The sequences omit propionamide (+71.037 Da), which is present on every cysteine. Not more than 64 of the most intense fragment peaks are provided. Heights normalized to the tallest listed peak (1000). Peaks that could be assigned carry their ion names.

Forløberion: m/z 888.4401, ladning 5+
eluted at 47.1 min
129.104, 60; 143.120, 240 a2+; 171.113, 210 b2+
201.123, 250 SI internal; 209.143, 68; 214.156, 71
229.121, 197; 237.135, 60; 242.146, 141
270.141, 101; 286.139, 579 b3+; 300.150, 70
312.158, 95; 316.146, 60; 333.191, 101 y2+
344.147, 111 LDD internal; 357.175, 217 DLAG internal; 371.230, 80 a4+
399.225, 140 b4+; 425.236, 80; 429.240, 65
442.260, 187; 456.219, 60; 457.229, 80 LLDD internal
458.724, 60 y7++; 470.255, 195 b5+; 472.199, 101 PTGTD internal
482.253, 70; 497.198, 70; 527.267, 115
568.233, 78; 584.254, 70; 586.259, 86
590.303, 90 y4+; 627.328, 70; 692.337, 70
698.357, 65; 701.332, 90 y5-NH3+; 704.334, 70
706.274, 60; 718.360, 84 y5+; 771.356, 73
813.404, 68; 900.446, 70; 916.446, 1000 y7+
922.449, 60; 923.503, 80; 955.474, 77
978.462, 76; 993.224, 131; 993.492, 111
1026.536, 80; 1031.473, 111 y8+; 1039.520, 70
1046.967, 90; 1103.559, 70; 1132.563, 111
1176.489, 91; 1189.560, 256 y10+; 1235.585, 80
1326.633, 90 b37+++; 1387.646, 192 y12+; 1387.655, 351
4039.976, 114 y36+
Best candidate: GLDLAGLLDDLEKAPEHSIFVLHACAHNPTGTDPTQEQWK (90%)
Chemical formula: C196H301N53O63S
Theoretical neutral mass: 4437.1699 Da
Bonds covered: 12 of 39
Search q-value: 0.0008
Order not fixed by the main ion series: G1-L2, G6-N28, P29-T30, G31-T32, P34-T35, W39-K40

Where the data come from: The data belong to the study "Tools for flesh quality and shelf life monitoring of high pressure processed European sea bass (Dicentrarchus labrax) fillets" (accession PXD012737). In terms of species, the sample is from Dicentrarchus labrax. Myofibrillar (Tris/DTT/SDS) or sarcoplasmic (Tris) muscle extracts, acrylamide alkylation, short-GeLC in-gel trypsin digestion, C18 cleanup; nanoLC ChromXP C18 45 min gradient, TripleTOF 5600, IDA library of pooled mixture then SWATH per pool. Digestion of the proteins employed trypsin. Mass spectrometer used: TripleTOF 5600.